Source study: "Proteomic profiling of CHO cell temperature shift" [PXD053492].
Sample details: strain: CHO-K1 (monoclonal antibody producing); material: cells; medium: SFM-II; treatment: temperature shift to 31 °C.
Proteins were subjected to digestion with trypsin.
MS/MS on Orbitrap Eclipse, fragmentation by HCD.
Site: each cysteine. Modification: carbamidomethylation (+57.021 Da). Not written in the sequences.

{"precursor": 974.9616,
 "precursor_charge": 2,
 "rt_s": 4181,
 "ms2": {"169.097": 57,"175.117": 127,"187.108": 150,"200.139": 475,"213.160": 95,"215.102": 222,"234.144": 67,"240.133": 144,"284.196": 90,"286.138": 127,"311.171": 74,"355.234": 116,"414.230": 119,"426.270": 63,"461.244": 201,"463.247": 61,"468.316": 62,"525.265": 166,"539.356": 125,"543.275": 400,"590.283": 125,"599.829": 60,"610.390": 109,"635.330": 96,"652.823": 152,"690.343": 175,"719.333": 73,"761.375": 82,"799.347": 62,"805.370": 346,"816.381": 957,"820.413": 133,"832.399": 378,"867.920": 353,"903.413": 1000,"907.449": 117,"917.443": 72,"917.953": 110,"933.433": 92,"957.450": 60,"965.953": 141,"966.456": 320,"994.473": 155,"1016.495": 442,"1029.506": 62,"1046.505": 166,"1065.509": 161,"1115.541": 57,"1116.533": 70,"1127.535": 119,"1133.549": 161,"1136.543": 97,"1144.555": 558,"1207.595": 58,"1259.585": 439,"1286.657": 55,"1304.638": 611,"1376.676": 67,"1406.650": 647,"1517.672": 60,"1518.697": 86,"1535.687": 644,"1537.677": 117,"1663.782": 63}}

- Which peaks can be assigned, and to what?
  175.12	y1
187.11	a2
200.14	internal AK
215.10	b2
286.14	b3
414.23	b4
461.24	y4
525.27	b5-H2O
543.28	b5
590.28	y5
690.34	b6
719.33	y6
799.35	y7-NH3
805.37	b7
816.38	y7
832.40	y14++
867.92	y15++
903.41	y8
917.44	y16++
917.95	y16++ iso1
933.43	b8
965.95	precursor-H2O++
966.46	precursor-NH3++
1016.50	y9
1046.51	b9
1115.54	b10-H2O
1116.53	b10-NH3
1127.54	y10-NH3
1133.55	b10
1144.56	y10
1259.59	y11
1406.65	y12
1517.67	y13-H2O
1535.69	y13
1663.78	y14

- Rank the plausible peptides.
  DVAKEFDQLSPEESQAR
Reliability: very high, 99%
Close rivals: -

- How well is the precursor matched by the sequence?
  The calculated m/z comes out at 974.9660, for an error of -4.5 ppm.

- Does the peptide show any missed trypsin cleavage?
  The number of missed sites is 1: after K4.

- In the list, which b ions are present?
  b2, b3, b4, b5, b6, b7, b8, b9 and b10.